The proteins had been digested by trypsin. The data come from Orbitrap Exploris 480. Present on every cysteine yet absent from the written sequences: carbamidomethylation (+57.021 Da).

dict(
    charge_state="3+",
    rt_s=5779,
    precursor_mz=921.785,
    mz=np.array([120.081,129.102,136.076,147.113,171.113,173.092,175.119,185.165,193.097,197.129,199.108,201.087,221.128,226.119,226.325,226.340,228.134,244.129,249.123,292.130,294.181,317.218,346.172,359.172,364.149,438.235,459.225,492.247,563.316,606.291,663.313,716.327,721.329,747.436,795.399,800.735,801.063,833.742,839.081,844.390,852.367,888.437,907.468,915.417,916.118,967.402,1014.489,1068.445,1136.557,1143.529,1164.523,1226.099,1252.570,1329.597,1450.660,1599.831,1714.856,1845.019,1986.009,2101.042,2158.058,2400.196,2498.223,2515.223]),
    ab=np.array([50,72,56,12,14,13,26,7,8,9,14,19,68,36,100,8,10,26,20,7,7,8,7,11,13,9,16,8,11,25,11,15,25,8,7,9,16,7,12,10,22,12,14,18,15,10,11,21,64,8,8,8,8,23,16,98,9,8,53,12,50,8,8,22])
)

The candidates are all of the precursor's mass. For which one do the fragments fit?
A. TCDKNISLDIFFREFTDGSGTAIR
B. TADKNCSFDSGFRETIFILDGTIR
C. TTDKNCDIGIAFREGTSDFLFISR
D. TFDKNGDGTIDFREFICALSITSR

It's D: TFDKNGDGTIDFREFICALSITSR. Matched b and y fragment ions: 1 for A, 3 for B, 1 for C and 18 for D.

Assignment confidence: 99%
Labelled peaks:
imm F	120.081
y1	175.119
a2	221.128
int(DK)	244.129
b2	249.123
y3-NH3	346.172
b3	364.149
b4	492.247
y5	563.316
b5	606.291
b6	663.313
y7	747.436
y21 3+	800.735
y21 3+ iso1	801.063
y22 3+	839.081
y8	907.468
p-NH3 3+	916.118
y20 2+	1136.557
b11	1164.523
b13-NH3	1450.660
y13	1599.831
y14	1714.856
y17	1986.009
y18	2101.042
y19	2158.058
y21	2400.196
y22	2515.223
Probable second peptide in the scan: FTQAGSEVSALLGRIPSAVGYQPTLATDMGTMQER, charge 4, m/z 921.46; its peaks: y6 721.329, y7 852.367, y8 967.402, y9 1068.445, y11 1252.570